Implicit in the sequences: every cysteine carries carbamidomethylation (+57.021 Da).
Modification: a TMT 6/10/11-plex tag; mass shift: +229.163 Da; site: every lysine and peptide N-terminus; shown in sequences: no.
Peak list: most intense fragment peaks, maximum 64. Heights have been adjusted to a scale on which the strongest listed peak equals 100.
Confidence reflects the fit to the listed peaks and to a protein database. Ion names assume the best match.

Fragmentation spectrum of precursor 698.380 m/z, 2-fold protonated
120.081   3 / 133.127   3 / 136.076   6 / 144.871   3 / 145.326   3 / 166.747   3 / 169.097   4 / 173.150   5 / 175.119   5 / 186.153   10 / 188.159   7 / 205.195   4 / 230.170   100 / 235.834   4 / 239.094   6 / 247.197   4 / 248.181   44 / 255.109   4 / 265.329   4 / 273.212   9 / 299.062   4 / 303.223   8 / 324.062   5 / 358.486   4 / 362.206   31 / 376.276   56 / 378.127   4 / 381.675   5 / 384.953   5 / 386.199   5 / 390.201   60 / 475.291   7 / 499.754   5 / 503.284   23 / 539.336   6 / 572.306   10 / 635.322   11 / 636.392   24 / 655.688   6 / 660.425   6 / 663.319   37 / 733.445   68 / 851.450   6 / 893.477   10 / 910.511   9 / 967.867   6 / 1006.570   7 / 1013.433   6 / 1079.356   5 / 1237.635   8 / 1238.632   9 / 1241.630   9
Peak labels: 376.28 (y1) | 539.34 (y2) | 636.39 (y3) | 733.45 (y4) | 893.48 (y5) | 1006.57 (y6) | 390.20 (b1) | 503.28 (b2) | 663.32 (b3) | 362.21 (a1) | 475.29 (a2) | 635.32 (a3) | 136.08 (Imm-Y) | 230.17 (tag ion)
Proposed sequence: CICPPYK
How sure: 0.99
Modifications: only the fixed ones
Elemental formula: C57[13C]8H104N12[15N]2O15S2
Monoisotopic mass: 1394.7456 Da
Matched intensity: 64%
From protein: Transmembrane protein 9B (TMEM9B, Q9NQ34)

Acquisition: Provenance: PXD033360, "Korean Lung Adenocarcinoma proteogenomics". The origin of the sample is Homo sapiens. Conditions of this sample: material: lung tissue; clinical group: never-smoker lung adenocarcinoma without EGFR or ALK alteration; extract: tryptic peptides, high-pH reversed-phase fraction, global proteome; fraction: 12. Cleavage enzyme: trypsin. Instrument: Q Exactive, HCD.